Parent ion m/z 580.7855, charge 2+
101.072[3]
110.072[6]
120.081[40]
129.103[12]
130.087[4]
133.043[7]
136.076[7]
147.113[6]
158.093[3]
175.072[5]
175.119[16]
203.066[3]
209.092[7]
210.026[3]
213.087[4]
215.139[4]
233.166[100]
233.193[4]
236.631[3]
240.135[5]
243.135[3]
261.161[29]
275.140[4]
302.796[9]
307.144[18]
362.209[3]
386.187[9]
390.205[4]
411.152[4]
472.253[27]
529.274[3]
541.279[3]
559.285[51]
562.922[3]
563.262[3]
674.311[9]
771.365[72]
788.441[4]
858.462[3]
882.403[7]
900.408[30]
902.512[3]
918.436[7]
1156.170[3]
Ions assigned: 175.119: y1, 472.253: y4, 559.285: y5, 674.311: y6, 771.365: y7, 386.187: y7^2+, 900.408: y8, 261.161: b2, 390.205: b3, 158.093: y1-17, 541.279: y5-18, 882.403: y8-18, 233.166: a2, 362.209: a3, 175.072: int(DS-28), 203.066: int(DS), 213.087: int(PD), 215.139: int(IE-28), 243.135: int(IE), 120.081: imm(F)
Candidate peptides:
* FIEPDSPAER, 0.99
PTMs: none

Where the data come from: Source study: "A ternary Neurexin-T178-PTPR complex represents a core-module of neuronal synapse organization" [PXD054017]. The study covers Mus musculus and Rattus norvegicus. The digesting enzyme was trypsin. Fragmented using HCD.